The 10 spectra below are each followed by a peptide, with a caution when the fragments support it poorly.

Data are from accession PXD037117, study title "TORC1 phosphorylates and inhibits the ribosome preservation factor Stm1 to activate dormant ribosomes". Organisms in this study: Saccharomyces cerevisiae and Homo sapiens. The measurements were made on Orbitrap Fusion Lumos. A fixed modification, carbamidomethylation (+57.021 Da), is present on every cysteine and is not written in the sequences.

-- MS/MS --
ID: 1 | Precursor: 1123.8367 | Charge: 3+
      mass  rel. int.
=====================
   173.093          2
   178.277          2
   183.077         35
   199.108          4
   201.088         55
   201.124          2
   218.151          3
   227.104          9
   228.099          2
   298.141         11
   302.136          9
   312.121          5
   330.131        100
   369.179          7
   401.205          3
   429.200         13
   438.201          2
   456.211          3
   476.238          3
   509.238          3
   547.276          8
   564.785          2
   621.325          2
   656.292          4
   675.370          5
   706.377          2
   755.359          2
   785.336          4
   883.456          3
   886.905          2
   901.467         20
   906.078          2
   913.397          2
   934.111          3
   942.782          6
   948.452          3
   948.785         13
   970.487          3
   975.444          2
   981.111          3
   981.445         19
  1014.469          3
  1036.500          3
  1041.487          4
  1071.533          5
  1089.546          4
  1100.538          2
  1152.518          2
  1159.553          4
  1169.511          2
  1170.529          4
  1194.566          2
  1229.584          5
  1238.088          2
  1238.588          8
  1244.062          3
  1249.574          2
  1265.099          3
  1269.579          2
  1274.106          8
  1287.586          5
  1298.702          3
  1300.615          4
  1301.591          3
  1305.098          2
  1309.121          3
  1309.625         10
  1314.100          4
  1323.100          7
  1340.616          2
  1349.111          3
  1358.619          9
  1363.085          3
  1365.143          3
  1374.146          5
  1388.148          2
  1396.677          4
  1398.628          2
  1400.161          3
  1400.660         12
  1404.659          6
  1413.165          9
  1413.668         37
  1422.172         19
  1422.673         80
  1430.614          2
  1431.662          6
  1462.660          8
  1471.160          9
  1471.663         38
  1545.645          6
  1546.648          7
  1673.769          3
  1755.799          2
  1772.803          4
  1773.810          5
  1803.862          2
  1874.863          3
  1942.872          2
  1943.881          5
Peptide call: [Acetyl]-SAEVPEAASAEEQKEMEDKVTS[Phospho]PEKAEEAK (95%)
Theoretical neutral mass: 3368.4855 Da; Cleavages seen: 10 of 29
Fragment matches: 173.093 is a2, 183.077 is b2-H2O, 199.108 is internal PE-CO, 201.088 is b2, 201.124 is y2-NH3, 218.151 is y2, 227.104 is internal PE, 298.141 is internal PEA, 302.136 is a3, 312.121 is b3-H2O, 330.131 is b3, 369.179 is internal PEAA, 401.205 is a4, 429.200 is b4, 456.211 is internal PEAAS, 476.238 is y4, 547.276 is y5, 675.370 is y6, 883.456 is y8-H2O, 901.467 is y8, 970.487 is y9-H3PO4, 1071.533 is y10-H3PO4, 1169.511 is y10, 1194.566 is y21-H3PO4²⁺, 1238.088 is y22-H3PO4²⁺, 1298.702 is y12-H3PO4, 1309.121 is y24-H3PO4²⁺, 1349.111 is y24-H2O²⁺, 1396.677 is y12, 1422.172 is y26-H3PO4²⁺, 1462.660 is y26-NH3²⁺, 1471.160 is y26²⁺

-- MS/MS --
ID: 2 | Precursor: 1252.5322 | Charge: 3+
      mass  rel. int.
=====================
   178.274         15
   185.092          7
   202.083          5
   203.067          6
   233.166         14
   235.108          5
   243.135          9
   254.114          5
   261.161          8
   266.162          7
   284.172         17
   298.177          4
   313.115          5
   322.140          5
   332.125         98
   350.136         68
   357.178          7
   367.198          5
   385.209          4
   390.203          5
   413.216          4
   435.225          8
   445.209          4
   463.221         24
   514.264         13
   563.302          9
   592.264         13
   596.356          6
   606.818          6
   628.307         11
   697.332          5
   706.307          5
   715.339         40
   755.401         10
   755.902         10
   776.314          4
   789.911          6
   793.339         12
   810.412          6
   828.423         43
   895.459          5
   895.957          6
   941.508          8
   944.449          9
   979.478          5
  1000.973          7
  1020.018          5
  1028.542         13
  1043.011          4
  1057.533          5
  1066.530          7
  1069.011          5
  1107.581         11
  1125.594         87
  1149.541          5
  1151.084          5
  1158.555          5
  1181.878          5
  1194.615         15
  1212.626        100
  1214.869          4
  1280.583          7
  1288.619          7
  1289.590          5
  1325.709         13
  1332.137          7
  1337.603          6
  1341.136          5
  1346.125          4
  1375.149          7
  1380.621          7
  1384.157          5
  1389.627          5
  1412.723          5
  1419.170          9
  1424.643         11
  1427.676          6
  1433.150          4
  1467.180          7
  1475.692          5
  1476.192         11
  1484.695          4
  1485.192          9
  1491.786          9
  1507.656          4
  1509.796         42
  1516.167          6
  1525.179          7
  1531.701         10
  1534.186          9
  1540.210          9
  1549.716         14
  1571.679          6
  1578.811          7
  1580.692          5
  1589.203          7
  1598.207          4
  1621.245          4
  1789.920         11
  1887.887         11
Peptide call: DSFIENSSSNCTSGSS[Phospho]KPNS[Phospho]PSISPSILSNTEHK (55%) or DSFIENSSSNCTS[Phospho]GSSKPNS[Phospho]PSISPSILSNTEHK (20%) or DSFIENSSSNCTSGS[Phospho]SKPNS[Phospho]PSISPSILSNTEHK (15%)
Fragment matches (best match): 185.092 is internal PS, 202.083 is internal NS, 203.067 is b2, 233.166 is internal FI-CO, 235.108 is internal SF, 243.135 is internal IE, 261.161 is internal FI, 266.162 is y2-H2O, 284.172 is y2, 298.177 is internal PSI, 322.140 is a3, 332.125 is b3-H2O, 350.136 is b3, 357.178 is internal IEN, 385.209 is internal PSIS, 390.203 is internal FIE, 413.216 is y3, 435.225 is a4, 445.209 is b4-H2O, 463.221 is b4, 514.264 is y4, 563.302 is y10²⁺, 592.264 is b5, 606.818 is y11²⁺, 628.307 is y5, 697.332 is y6-H2O, 706.307 is b6, 715.339 is y6, 755.401 is y14²⁺, 755.902 is y14²⁺ 13C, 776.314 is b7-NH3, 789.911 is y15-H3PO4²⁺, 793.339 is b7, 810.412 is y7-H2O, 828.423 is y7, 895.459 is y17-H3PO4²⁺, 895.957 is y17-H3PO4²⁺ 13C, 941.508 is y8, 944.449 is y17²⁺, 1028.542 is y9, 1043.011 is y19-H3PO4²⁺, 1107.581 is y10-H2O, 1125.594 is y10, 1158.555 is y22-H3PO4²⁺, 1194.615 is y11-H2O, 1212.626 is y11, 1325.709 is y12, 1389.627 is y26-H3PO4²⁺, 1433.150 is y27-H3PO4²⁺, 1491.786 is y14-H2O, 1509.796 is y14, 1578.811 is y15-H3PO4, 1598.207 is y30-H3PO4²⁺, 1789.920 is y17-H3PO4, 1887.887 is y17

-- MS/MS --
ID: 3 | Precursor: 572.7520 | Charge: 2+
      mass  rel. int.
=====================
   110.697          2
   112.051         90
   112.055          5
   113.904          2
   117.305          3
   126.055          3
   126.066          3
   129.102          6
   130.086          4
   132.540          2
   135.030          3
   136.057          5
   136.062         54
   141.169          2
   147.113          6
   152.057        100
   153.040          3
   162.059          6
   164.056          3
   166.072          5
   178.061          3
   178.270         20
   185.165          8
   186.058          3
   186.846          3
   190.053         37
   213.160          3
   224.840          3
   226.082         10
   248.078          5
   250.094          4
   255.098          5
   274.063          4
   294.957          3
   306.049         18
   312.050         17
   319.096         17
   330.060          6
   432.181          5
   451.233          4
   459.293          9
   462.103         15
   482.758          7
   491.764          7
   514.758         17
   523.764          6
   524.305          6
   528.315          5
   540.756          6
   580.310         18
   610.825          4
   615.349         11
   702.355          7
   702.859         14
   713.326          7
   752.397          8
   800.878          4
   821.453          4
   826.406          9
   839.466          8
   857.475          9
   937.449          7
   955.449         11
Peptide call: [Acetyl]-M[Oxidation]ELSS[Phospho]PSKK (85%) or [Acetyl]-M[Oxidation]ELS[Phospho]SPSKK (15%)
Theoretical neutral mass: 1143.4883 Da; Cleavages seen: 5 of 8
Fragment matches (best match): 129.102 is y1-H2O, 130.086 is y1-NH3, 147.113 is y1, 162.059 is a1, 190.053 is b1, 255.098 is b2-CH4SO, 319.096 is b2, 432.181 is b3, 459.293 is y4, 523.764 is prec-H3PO4²⁺, 528.315 is y5-H3PO4, 540.756 is prec-CH4SO²⁺, 615.349 is y6-H3PO4, 713.326 is y6, 826.406 is y7, 857.475 is y8-H3PO4, 955.449 is y8

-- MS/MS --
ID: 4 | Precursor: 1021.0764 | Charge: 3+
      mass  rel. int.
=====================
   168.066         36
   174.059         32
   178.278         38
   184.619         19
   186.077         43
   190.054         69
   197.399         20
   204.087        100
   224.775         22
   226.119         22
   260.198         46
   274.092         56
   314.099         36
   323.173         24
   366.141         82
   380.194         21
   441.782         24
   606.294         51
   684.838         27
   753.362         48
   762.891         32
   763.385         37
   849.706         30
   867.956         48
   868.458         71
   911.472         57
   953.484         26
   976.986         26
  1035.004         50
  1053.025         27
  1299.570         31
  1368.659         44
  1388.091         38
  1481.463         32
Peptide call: unassigned

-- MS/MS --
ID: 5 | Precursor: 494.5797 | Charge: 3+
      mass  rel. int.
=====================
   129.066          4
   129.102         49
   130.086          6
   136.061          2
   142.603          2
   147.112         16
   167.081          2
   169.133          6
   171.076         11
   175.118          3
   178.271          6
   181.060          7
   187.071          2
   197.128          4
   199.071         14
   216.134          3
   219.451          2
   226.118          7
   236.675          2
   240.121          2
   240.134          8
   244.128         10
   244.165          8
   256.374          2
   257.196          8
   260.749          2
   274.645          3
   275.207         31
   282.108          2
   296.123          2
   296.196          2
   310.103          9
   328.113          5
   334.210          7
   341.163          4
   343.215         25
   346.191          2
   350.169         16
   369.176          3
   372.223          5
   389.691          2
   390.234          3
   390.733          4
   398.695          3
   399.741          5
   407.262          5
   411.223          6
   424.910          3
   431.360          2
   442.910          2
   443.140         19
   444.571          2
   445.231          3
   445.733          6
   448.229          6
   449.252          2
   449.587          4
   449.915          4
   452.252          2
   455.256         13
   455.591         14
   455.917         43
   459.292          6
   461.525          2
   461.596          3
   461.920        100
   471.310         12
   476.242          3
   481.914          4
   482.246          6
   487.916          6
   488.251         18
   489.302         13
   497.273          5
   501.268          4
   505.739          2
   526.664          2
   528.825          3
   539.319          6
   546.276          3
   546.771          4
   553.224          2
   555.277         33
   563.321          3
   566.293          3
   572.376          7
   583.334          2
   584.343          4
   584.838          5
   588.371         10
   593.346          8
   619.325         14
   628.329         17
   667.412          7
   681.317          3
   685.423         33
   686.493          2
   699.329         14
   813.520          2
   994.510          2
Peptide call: [Acetyl]-S[Phospho]SEDKKPVVDKK (60%) or [Acetyl]-SS[Phospho]EDKKPVVDKK (35%)
Fragment matches (best match): 129.102 is y1-H2O, 130.086 is y1-NH3, 147.112 is y1, 169.133 is internal PV-CO, 197.128 is internal PV, 199.071 is b2-H3PO4, 216.134 is internal DK-CO, 244.128 is internal DK, 257.196 is y2-H2O, 275.207 is y2, 296.196 is internal PVV, 328.113 is b3-H3PO4, 334.210 is y6-H2O²⁺, 343.215 is y6²⁺, 350.169 is b6-H3PO4²⁺, 372.223 is y3-H2O, 390.234 is y3, 398.695 is b7-H3PO4²⁺, 407.262 is y7²⁺, 411.223 is internal PVVD, 424.910 is y11³⁺, 443.140 is b4-H3PO4, 448.229 is b8-H3PO4²⁺, 461.920 is prec-H3PO4³⁺, 471.310 is y8²⁺, 489.302 is y4, 501.268 is internal EDKK, 528.825 is y9²⁺, 539.319 is internal PVVDK, 555.277 is b10-H3PO4²⁺, 584.343 is y10-H2O²⁺, 584.838 is y10-H2O²⁺ 13C, 588.371 is y5, 593.346 is y10²⁺, 619.325 is b11-H3PO4²⁺, 667.412 is y6-H2O, 685.423 is y6, 699.329 is b6-H3PO4, 813.520 is y7, 994.510 is b9-H3PO4

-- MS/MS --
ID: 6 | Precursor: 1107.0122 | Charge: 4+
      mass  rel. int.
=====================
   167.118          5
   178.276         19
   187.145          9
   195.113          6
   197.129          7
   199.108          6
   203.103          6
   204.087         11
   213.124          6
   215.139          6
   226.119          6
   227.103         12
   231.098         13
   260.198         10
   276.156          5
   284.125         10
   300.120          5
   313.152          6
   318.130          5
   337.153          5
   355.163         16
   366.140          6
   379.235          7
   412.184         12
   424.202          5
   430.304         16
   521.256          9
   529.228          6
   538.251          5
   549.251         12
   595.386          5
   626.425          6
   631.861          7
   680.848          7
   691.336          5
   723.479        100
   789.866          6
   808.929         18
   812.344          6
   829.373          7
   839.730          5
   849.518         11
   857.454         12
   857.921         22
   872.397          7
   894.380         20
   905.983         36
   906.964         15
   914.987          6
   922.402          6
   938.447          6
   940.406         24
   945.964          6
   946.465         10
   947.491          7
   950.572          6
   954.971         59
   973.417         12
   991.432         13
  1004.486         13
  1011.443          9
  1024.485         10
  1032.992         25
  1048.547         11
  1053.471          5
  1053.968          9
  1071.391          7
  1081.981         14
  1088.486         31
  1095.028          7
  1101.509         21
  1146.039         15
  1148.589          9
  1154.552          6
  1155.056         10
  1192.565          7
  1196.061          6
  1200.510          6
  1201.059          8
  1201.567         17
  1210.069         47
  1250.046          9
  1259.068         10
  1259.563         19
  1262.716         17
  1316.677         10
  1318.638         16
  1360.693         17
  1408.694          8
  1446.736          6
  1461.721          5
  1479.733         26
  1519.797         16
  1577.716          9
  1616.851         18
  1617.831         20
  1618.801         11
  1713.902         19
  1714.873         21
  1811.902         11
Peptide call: TESVS[Phospho]DKEDKPPLAPSGGTEGPEQPPPPCPSQTGS[Phospho]PPVGLIK (75%) or TES[Phospho]VSDKEDKPPLAPSGGTEGPEQPPPPCPSQTGS[Phospho]PPVGLIK (10%) or TESVSDKEDKPPLAPS[Phospho]GGTEGPEQPPPPCPSQTGS[Phospho]PPVGLIK (5%)
Fragment matches (best match): 167.118 is internal PP-CO, 187.145 is y3²⁺, 195.113 is internal PP, 197.129 is internal PV, 199.108 is internal PE-CO, 203.103 is a2, 226.119 is internal QP, 227.103 is internal PE, 231.098 is b2, 260.198 is y2, 284.125 is internal EGP, 300.120 is b3-H2O, 313.152 is internal PSQ, 318.130 is b3, 337.153 is internal PEQ-H2O, 355.163 is internal PEQ, 379.235 is internal PPLA, 412.184 is internal GPEQ, 430.304 is y4, 529.228 is internal PSGGTE, 549.251 is internal PPPPC, 626.425 is y6, 631.861 is y13-H3PO4²⁺, 680.848 is y13²⁺, 723.479 is y7, 808.929 is y16-H3PO4²⁺, 829.373 is b15-NH3²⁺, 849.518 is y9-H3PO4, 857.454 is y17-H3PO4²⁺, 857.921 is y16²⁺, 872.397 is b16-H2O²⁺, 905.983 is y18-H3PO4²⁺, 945.964 is y18-H2O²⁺, 946.465 is y18-NH3²⁺, 947.491 is y9, 950.572 is y10-H3PO4, 954.971 is y18²⁺, 973.417 is b9-H3PO4, 1004.486 is b20-H3PO4²⁺, 1032.992 is b21-H3PO4²⁺, 1048.547 is y10, 1053.471 is b20²⁺, 1053.968 is b20²⁺ 13C, 1071.391 is b9, 1081.981 is b21²⁺, 1101.509 is b10-H3PO4, 1146.039 is b23-H3PO4²⁺, 1210.069 is b24-H3PO4²⁺, 1250.046 is b24-H2O²⁺, 1259.068 is b24²⁺, 1259.563 is b24²⁺ 13C, 1262.716 is y13-H3PO4, 1360.693 is y13, 1408.694 is b13-H3PO4, 1479.733 is b14-H3PO4, 1519.797 is y15-H3PO4, 1577.716 is b14, 1616.851 is y16-H3PO4, 1617.831 is y16-H3PO4 13C, 1713.902 is y17-H3PO4

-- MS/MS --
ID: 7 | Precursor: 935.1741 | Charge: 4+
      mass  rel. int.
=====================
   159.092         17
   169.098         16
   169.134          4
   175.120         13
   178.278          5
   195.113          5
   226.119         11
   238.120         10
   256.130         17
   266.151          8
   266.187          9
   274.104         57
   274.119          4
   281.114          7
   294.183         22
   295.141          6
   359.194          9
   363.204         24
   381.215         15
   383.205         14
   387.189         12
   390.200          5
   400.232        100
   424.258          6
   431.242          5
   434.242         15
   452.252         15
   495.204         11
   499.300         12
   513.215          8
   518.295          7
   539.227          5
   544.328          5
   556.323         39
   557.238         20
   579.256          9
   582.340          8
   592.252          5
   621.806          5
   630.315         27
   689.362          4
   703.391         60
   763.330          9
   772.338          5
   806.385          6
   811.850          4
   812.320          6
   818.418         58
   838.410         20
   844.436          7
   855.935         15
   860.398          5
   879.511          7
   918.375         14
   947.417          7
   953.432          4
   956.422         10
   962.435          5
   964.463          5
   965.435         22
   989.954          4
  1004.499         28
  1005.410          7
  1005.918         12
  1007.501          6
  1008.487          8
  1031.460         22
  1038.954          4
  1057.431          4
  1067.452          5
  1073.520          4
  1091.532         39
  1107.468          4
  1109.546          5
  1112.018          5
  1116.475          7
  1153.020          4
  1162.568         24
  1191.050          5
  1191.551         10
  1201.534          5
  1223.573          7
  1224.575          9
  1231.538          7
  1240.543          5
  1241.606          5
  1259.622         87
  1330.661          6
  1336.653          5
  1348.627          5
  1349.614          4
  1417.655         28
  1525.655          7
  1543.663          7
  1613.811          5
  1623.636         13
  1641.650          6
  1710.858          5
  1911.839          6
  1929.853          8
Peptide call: SGEIPSEQHPGASAS[Phospho]PPCASPPVSAPASWDFGVPQR (70%) or SGEIPSEQHPGASASPPCAS[Phospho]PPVSAPASWDFGVPQR (20%) or SGEIPSEQHPGAS[Phospho]ASPPCASPPVSAPASWDFGVPQR (5%)
Fragment matches (best match): 159.092 is immonium W, 169.098 is internal AP, 175.120 is y1, 195.113 is internal PP, 226.119 is internal PQ, 238.120 is internal ASP-H2O, 256.130 is internal ASP, 274.104 is b3, 274.119 is internal SW, 294.183 is internal PPV, 359.194 is a4, 381.215 is internal SPPV, 383.205 is y3-NH3, 387.189 is b4, 400.232 is y3, 452.252 is internal PPVSA, 499.300 is y4, 513.215 is internal PPCAS, 556.323 is y5, 557.238 is internal PASWD, 579.256 is internal PSEQH, 621.806 is y11-NH3²⁺, 630.315 is y11²⁺, 703.391 is y6, 818.418 is y7, 855.935 is y16²⁺, 947.417 is b9-H2O, 965.435 is b9, 1004.499 is y8, 1005.410 is b20-H2O²⁺, 1005.918 is b20-H2O²⁺ 13C, 1073.520 is y9-H2O, 1091.532 is y9, 1162.568 is y10, 1191.050 is b25-H3PO4²⁺, 1191.551 is b25-H3PO4²⁺ 13C, 1241.606 is y11-H2O, 1259.622 is y11, 1330.661 is y12, 1348.627 is b14, 1349.614 is b14 13C, 1613.811 is y15, 1710.858 is y16, 1929.853 is b20-H3PO4

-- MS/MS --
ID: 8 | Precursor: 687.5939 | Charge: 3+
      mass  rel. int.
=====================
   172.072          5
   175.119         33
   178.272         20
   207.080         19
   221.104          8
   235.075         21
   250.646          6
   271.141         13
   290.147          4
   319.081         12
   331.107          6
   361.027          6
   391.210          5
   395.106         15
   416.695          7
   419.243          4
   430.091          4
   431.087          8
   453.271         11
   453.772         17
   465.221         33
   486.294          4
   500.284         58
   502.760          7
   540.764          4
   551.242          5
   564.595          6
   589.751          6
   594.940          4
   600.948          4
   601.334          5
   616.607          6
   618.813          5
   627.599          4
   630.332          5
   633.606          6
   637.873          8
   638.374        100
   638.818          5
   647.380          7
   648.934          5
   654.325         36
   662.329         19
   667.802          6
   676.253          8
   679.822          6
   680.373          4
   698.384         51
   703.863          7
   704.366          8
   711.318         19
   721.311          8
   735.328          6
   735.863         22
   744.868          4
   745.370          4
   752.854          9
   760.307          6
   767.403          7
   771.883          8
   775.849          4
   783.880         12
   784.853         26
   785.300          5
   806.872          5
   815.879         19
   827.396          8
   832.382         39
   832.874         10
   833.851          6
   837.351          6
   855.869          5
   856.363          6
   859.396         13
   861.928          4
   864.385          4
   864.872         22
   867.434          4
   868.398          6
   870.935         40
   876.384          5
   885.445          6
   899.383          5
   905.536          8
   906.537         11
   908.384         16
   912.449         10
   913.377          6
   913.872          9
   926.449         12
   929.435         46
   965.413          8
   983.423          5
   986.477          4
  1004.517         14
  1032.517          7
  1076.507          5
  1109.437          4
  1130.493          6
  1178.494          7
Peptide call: M[Oxidation]SCFSRPS[Phospho]M[Oxidation]S[Phospho]PTPLDR (98%)
Theoretical neutral mass: 2059.7604 Da; Cleavages seen: 8 of 15
Fragment matches: 175.119 is y1, 207.080 is a2, 235.075 is b2, 250.646 is y4²⁺, 290.147 is y2, 331.107 is b3-CH4SO, 391.210 is internal FSR, 395.106 is b3, 500.284 is y4, 551.242 is internal CFSR, 589.751 is y10-H3PO4²⁺, 601.334 is y5, 667.802 is y11-H3PO4²⁺, 680.373 is y6-H2O, 698.384 is y6, 711.318 is y12-H3PO4²⁺, 721.311 is b6-CH4SO, 760.307 is y12²⁺, 767.403 is y7-H3PO4, 784.853 is y13-H3PO4²⁺, 864.872 is y14-H3PO4²⁺, 908.384 is y15-H3PO4²⁺, 1178.494 is y10-H3PO4

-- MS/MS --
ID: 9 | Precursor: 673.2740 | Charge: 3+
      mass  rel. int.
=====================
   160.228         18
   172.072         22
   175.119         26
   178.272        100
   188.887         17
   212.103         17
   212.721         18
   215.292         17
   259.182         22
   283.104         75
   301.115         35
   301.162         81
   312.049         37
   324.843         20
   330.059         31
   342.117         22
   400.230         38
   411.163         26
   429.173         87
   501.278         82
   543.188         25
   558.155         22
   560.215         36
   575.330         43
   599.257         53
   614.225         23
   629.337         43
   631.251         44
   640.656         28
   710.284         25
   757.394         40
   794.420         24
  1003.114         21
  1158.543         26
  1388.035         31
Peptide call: [Acetyl]-SGNQMAMGSEQQQTVGS[Phospho]R (99%)
Theoretical neutral mass: 2016.8031 Da; Cleavages seen: 7 of 17
Fragment matches: 172.072 is internal GN, 175.119 is y1, 283.104 is b3-H2O, 301.115 is b3, 301.162 is y3-H3PO4, 342.117 is y2, 400.230 is y4-H3PO4, 411.163 is b4-H2O, 429.173 is b4, 501.278 is y5-H3PO4, 543.188 is b5-NH3, 560.215 is b5, 599.257 is y5, 614.225 is b6-NH3, 629.337 is y6-H3PO4, 631.251 is b6, 710.284 is y6-NH3, 757.394 is y7-H3PO4, 1158.543 is y11-H3PO4

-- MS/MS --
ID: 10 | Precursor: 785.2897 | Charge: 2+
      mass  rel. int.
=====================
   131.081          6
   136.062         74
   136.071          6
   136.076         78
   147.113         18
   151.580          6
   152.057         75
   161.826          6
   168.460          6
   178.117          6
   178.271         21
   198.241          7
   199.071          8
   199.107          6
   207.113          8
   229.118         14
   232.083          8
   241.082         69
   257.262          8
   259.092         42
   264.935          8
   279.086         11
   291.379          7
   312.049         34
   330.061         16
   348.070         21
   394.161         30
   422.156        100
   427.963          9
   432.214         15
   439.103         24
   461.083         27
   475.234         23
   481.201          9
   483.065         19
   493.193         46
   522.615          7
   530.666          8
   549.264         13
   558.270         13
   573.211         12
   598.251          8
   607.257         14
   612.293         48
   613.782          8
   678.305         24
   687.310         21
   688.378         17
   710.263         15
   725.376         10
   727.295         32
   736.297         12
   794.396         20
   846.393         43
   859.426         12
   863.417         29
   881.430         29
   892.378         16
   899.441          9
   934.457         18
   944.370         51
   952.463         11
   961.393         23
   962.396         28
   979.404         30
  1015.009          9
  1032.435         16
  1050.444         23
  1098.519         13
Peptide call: [Acetyl]-SEYASS[Phospho]IHS[Phospho]QMK (90%) or [Acetyl]-SEYAS[Phospho]SIHS[Phospho]QMK (5%)
Theoretical neutral mass: 1568.5619 Da; Cleavages seen: 6 of 11
Fragment matches (best match): 136.076 is immonium Y, 147.113 is y1, 241.082 is b2-H2O, 259.092 is b2, 394.161 is a3, 422.156 is b3, 475.234 is y4-H3PO4, 493.193 is b4, 573.211 is y4, 607.257 is y10-H3PO4²⁺, 612.293 is y5-H3PO4, 710.263 is y5, 725.376 is y6-H3PO4, 736.297 is prec-H3PO4²⁺, 892.378 is y7-H3PO4, 979.404 is y8-H3PO4, 1050.444 is y9-H3PO4